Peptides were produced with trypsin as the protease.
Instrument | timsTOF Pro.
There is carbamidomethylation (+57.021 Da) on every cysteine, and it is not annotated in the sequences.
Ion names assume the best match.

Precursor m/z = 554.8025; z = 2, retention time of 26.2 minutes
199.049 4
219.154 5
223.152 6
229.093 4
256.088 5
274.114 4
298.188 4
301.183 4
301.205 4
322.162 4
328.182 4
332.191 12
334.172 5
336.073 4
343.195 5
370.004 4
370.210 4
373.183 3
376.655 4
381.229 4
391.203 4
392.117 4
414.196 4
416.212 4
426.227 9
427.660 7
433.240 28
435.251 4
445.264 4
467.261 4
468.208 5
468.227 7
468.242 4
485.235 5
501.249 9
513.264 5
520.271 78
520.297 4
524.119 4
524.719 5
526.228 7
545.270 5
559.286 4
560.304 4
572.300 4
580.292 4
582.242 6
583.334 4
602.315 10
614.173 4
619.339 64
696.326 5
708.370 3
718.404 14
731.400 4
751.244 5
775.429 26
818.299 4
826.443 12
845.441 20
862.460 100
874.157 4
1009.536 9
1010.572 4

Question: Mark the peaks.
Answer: 862.460: y9 | 520.271: y5 | 619.339: y6 | 433.240: y4 | 775.429: y8 | 845.441: y9-NH3 | 718.404: y7 | 332.191: y3 | 602.315: y6-NH3 | 1009.536: y10 | 343.195: int SGVV | 334.172: b3 | 416.212: y4-NH3 | 373.183: b4-H2O

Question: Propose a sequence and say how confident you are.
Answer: VFSGVVSTGQK
Estimated confidence: secure
Not ruled out: none close

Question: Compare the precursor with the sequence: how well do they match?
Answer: By calculation the m/z is 554.8035, which means an error of -1.8 ppm.

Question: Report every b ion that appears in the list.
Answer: b3.